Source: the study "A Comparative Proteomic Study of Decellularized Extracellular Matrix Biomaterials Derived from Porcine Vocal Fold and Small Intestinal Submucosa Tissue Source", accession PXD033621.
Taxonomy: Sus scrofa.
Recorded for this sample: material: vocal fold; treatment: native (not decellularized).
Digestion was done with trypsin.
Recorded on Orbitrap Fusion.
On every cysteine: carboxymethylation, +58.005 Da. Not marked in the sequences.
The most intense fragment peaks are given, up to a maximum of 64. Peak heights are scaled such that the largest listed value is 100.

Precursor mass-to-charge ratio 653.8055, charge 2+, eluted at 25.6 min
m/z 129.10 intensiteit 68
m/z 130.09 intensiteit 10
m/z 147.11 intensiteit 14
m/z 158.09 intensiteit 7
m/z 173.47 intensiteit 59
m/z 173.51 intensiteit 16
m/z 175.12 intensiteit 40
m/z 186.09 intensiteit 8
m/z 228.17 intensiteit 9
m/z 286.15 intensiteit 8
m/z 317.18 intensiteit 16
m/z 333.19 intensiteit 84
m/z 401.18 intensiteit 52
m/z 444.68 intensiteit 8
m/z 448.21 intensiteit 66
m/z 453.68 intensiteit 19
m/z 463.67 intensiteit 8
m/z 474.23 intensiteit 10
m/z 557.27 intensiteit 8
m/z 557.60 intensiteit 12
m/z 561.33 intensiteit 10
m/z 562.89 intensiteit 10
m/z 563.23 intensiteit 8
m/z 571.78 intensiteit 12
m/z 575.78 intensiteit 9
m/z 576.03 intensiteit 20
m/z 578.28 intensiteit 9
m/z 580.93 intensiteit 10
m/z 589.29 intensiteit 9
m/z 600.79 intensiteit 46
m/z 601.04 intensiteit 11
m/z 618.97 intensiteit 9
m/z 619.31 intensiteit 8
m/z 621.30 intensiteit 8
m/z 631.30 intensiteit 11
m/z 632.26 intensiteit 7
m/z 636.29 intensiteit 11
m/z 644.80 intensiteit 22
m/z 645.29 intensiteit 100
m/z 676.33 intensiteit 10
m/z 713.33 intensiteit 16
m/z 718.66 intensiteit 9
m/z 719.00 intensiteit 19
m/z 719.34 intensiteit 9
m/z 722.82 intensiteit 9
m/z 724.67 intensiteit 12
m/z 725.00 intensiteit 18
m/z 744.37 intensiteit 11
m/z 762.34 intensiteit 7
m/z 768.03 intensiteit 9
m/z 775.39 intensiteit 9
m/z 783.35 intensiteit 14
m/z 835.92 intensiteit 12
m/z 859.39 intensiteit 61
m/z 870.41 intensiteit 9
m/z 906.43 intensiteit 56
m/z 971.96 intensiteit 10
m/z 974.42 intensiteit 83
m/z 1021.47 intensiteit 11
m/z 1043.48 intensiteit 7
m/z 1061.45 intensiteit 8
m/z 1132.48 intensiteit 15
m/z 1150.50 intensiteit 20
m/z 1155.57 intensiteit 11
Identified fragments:
175.12 y1
333.19 y3
448.21 y4
676.33 y6
775.39 y7
906.43 y8
1021.47 y9
1150.50 y10
286.15 b2
401.18 b3
744.37 b6
859.39 b7
974.42 b8
1061.45 b9
1132.48 b10
158.09 y1-17
644.80 p-18^2
645.29 p-17^2
Rank 1: REDMVLDDSAR (99%)
Mods: none | Explained intensity: 51% | Cleavages seen: 10 of 10 | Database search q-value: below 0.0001 | Order not fixed by the main ion series: none